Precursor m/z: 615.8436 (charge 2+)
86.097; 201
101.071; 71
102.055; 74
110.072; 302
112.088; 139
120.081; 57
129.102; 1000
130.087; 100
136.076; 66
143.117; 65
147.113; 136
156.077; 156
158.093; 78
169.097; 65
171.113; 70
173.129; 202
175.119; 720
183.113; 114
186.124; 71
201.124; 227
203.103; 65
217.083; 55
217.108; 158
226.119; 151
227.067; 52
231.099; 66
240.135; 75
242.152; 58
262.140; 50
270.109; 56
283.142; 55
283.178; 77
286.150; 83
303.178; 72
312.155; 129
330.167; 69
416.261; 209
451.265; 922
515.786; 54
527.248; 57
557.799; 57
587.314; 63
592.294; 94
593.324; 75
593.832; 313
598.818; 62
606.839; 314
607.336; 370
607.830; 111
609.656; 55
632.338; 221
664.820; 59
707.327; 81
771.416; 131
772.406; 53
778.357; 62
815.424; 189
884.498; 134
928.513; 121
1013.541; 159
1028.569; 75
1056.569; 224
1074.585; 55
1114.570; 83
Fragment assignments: imm L/I 86.097, imm Q 101.071, imm E 102.055, imm R-NH3 112.088, y1-NH3 158.093, a2 173.129, y1 175.119, b2-H2O 183.113, b2 201.124, TE-CO internal 203.103, SE internal 217.083, TE internal 231.099, LQ internal 242.152, y2-NH3 286.150, y2 303.178, b3-H2O 312.155, b3 330.167, y3 416.261, y7²⁺ 451.265, y8²⁺ 515.786, y9-NH3²⁺ 557.799, precursor-H2O²⁺ 606.839, precursor-NH3²⁺ 607.336, y5 632.338, y6-NH3 771.416, b7 815.424, y7-NH3 884.498, b8 928.513, y8-NH3 1013.541, a9 1028.569, b9 1056.569
Leading candidate: VTELRSELQR (secure)
Elemental formula: C51H91N17O18; Error: -0.1 ppm; Bond coverage: 6 of 9; Precursor neutral mass: 1229.673 Da; Order taken from the database: V1-T2, L4-R5, S6-E7

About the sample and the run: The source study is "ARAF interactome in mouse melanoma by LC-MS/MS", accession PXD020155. Sample from Mus musculus. Recorded for this sample: strain: NRAS-mutated mouse melanoma cells; material: cultured melanoma cells; medium: HAM F-12 with 10% fetal bovine serum; extract: anti-ARAF immunoprecipitation, on-bead tryptic digest. The protein sample was treated with trypsin for digestion. Measured on Q Exactive HF-X (HCD).